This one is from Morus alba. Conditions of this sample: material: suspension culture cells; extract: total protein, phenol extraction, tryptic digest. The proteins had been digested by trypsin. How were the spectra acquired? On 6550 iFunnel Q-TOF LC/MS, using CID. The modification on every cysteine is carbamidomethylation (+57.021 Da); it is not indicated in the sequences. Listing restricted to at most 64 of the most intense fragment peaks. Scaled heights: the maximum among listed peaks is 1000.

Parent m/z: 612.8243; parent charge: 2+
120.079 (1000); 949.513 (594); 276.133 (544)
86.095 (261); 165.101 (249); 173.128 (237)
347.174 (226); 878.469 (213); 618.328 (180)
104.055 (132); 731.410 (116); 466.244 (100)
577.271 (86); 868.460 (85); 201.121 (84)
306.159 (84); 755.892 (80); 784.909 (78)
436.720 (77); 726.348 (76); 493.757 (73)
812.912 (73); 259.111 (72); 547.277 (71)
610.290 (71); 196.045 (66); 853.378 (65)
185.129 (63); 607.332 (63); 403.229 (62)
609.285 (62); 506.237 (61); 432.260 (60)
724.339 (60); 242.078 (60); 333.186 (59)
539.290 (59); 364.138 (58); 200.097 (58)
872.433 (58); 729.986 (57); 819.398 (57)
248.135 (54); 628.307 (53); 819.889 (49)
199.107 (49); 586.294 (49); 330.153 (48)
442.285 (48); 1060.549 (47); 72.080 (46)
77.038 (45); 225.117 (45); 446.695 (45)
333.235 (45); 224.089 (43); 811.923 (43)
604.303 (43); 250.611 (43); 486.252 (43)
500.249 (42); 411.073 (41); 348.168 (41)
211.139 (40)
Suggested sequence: FQAFLADVWK
Confidence: secure, 99%
PTMs: none; Theoretical neutral mass: 1223.6339 Da; Error: +0.1 ppm; Matched intensity: 55%; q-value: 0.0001; Stretches of unproven order: W9-K10
Peak identities:
72.080  V immonium
86.095  L/I immonium
120.079  F immonium
185.129  int(LA)
248.135  a2
259.111  b2-NH3
276.133  b2
333.186  y2
347.174  b3
432.260  y3
539.290  y9^2
547.277  y4
604.303  precursor-NH3^2
607.332  b5
618.328  y5
731.410  y6
878.469  y7
949.513  y8
1060.549  y9-NH3